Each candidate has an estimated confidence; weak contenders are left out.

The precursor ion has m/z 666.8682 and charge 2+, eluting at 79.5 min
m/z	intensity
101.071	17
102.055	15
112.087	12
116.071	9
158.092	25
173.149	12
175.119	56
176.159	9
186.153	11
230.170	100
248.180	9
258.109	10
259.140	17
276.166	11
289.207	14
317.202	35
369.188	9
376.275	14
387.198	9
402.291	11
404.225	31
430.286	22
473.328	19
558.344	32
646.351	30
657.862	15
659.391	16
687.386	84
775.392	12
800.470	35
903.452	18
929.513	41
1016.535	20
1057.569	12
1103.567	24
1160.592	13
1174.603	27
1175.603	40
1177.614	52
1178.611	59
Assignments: tag ion = 230.170; b4+ = 687.386; y1+ = 175.119; b6+ = 929.513; b1+ = 317.202; b5+ = 800.470; b3+ = 558.344; y3+ = 404.225; y5+ = 646.351; y1-NH3+ = 158.092; b2+ = 430.286; y8+ = 1016.535; y7+ = 903.452; y2-NH3+ = 259.140; imm(Q) = 101.071; a4+ = 659.391; imm(E) = 102.055; prec-H2O++ = 657.862; a1+ = 289.207; y6+ = 775.392; b7+ = 1057.569; imm(R-NH3) = 112.087; a2+ = 402.291; y2+ = 276.166; QE internal = 258.109; y3-NH3+ = 387.198
Interpretation: [TMT6plex]-SLQELEQTR - 0.99
Modified residues: a TMT 6/10/11-plex tag on the N-terminus; Calculated monoisotopic mass: 1331.7248 Da; Mass error: -2.2 ppm; Backbone bonds with an ion: 8 of 8; Protein: Required for excision 1-B domain-containing protein (Rex1bd, Q9CYZ6); Organism: Mus musculus; Measured neutral mass: 1331.722 Da; Residues the ladder does not order: none

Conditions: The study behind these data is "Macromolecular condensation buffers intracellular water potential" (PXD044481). Sample from Mus musculus. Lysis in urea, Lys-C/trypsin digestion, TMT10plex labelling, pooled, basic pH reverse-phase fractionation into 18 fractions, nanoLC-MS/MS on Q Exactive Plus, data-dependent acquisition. Protein cleavage by trypsin. Peptides were fragmented with HCD.